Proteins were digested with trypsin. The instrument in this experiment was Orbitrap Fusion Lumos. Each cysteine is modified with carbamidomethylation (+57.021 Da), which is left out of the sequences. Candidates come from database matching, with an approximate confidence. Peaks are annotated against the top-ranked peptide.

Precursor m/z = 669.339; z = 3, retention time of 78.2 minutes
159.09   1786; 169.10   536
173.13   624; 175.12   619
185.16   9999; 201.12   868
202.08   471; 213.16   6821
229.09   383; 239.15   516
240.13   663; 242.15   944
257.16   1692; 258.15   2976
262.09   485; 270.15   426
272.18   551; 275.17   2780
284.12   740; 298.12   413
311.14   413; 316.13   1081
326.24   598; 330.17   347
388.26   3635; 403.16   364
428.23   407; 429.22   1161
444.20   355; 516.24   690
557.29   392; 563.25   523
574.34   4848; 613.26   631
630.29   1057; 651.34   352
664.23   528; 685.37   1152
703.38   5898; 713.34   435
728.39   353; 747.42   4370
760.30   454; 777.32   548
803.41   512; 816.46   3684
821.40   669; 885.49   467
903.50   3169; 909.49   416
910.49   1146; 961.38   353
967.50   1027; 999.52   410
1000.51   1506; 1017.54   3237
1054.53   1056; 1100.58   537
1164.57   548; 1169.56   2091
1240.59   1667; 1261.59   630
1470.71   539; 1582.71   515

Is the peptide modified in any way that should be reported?
Affirmative: oxidation on M9.

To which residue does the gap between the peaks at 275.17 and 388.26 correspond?
Gap: 113.09 | Match: leucine or isoleucine (L/I) | Residue mass: 113.08

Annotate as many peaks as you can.
275.17	y2+
388.26	y3+
574.34	y4+
703.38	y5+
816.46	y6+
903.50	y7+
1017.54	y8+
1164.57	y9+
213.16	b2+
326.24	b3+
728.39	b7+
257.16	y2-H2O+
258.15	y2-NH3+
685.37	y5-H2O+
885.49	y7-H2O+
999.52	y8-H2O+
1000.51	y8-NH3+
1100.58	y9-CH4SO+
1261.59	y10-NH3+
185.16	a2+
173.13	int. IS-CO
201.12	int. IS
202.08	int. SN
229.09	int. NN
242.15	int. LQ
262.09	int. NM[Oxidation]
298.12	int. EW-H2O
316.13	int. EW
330.17	int. SIE
403.16	int. SSNN
428.23	int. WLQ
429.22	int. IEW
516.24	int. SIEW
159.09	imm. W

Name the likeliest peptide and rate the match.
IVISSNNNM[Oxidation]NSIEWLQK
P(correct): 99%